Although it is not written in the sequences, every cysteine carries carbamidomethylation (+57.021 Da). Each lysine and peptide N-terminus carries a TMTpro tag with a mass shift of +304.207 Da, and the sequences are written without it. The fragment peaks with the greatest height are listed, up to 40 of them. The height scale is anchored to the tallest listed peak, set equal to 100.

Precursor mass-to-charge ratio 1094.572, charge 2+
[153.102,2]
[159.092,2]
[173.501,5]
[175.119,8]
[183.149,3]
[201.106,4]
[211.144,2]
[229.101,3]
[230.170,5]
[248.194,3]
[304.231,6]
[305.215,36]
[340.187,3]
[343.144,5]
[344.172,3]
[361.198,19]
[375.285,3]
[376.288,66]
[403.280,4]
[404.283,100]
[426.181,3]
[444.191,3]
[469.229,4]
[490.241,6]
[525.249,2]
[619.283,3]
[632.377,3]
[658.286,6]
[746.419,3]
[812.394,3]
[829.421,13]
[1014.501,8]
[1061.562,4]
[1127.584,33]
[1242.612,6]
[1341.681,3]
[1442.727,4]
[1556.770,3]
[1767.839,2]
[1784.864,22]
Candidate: VPMNTVDLGQPIEEWR [very high]
Protein match: Synaptotagmin-2 (Syt2, P29101)
Location: 246-261
Order not fixed by the main ion series: P2-M3, G9-Q10, P11-I12
Labelled peaks:
b1: 404.283
a1: 376.288
intact tag: 305.215
y9: 1127.584
y15: 1784.864
y2: 361.198
y6: 829.421
y1: 175.119
y8: 1014.501
y10: 1242.612
y3: 490.241
PMNTVD internal: 658.286
PMN internal: 343.144
b7: 1061.562
y12: 1442.727
PIEE internal: 469.229
PM-CO internal: 201.106
PMNT internal: 444.191
y6-NH3: 812.394
y4: 619.283
PI-CO internal: 183.149
b4: 746.419
y2-NH3: 344.172
PIE internal: 340.187
y11: 1341.681
PM internal: 229.101
b3: 632.377
y13: 1556.770
Imm-W: 159.092
PI internal: 211.144
y15-NH3: 1767.839

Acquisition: Organism(s): Rattus norvegicus. The sample: material: whole brain. Proteolytic enzyme: trypsin. The spectra come from Orbitrap Fusion, and fragmentation was by HCD.